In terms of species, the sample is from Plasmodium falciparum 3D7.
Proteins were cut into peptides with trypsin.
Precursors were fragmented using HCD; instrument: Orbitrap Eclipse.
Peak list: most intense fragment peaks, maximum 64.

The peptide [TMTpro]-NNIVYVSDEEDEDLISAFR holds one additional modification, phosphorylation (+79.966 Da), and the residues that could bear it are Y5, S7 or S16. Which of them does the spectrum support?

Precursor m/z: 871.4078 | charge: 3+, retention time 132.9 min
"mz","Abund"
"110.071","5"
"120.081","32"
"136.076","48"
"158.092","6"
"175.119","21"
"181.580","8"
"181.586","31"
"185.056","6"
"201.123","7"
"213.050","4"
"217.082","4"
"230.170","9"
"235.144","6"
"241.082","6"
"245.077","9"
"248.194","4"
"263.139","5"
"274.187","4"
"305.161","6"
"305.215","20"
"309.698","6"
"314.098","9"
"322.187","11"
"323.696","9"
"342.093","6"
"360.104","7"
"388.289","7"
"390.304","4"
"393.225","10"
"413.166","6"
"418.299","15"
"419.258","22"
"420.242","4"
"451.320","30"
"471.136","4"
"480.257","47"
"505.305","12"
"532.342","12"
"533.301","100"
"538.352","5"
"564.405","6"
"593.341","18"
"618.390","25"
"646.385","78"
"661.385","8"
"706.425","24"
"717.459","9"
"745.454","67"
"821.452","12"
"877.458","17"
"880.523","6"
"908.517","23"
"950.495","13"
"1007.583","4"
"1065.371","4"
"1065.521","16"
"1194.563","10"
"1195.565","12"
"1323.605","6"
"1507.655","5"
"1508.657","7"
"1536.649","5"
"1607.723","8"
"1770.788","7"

S7 carries the modification: [TMTpro]-NNIVYVS[Phospho]DEEDEDLISAFR. b5 at 908.517 and b6 at 1007.583 will fit S7 but will not fit Y5. The ion evidence from y4 at 480.257, y5 at 593.341 and y6 at 706.425 matches a modified S7 and not a modification on S16.

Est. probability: 99%
Interpreted peaks: 120.081 imm(F), 136.076 imm(Y), 158.092 y1-NH3, 175.119 y1, 201.123 internal IS, 217.082 internal DE-CO, 235.144 internal VY-CO, 245.077 internal DE, 263.139 internal VY, 305.161 y2-NH3, 305.215 cleaved tag, 322.187 y2, 342.093 internal DED-H2O, 360.104 internal DED, 393.225 y3, 419.258 b1, 480.257 y4, 505.305 a2, 533.301 b2, 593.341 y5, 618.390 a3, 646.385 b3, 706.425 y6, 717.459 a4, 745.454 b4, 821.452 y7, 880.523 a5, 908.517 b5, 950.495 y8, 1007.583 b6, 1065.521 y9, 1194.563 y10, 1195.565 y10 13C, 1323.605 y11, 1507.655 y13-H3PO4, 1508.657 y13-H3PO4 13C